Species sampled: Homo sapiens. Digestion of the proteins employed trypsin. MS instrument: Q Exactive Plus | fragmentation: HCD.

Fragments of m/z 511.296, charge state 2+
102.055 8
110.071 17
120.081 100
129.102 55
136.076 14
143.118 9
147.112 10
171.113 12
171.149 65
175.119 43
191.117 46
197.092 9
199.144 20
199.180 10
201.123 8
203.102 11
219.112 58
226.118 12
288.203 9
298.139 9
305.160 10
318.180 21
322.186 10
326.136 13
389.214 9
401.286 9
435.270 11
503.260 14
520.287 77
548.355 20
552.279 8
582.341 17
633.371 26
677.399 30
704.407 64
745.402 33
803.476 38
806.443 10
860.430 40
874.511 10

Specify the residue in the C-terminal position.
Arginine, R.

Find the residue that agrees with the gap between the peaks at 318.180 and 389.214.
The peaks are 71.034 apart, matching alanine (A) with residue mass 71.037.

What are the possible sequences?
FAVAIPTFR, 99%

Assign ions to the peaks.
| m/z | ion |
|---|---|
| 120.081 | Imm-F |
| 143.118 | internal AV-CO |
| 171.113 | internal AV |
| 175.119 | y1 |
| 191.117 | a2 |
| 219.112 | b2 |
| 305.160 | y2-NH3 |
| 318.180 | b3 |
| 322.186 | y2 |
| 389.214 | b4 |
| 503.260 | y4-NH3 |
| 520.287 | y4 |
| 633.371 | y5 |
| 704.407 | y6 |
| 803.476 | y7 |
| 874.511 | y8 |

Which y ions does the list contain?
y1, y2, y4, y5, y6, y7 and y8.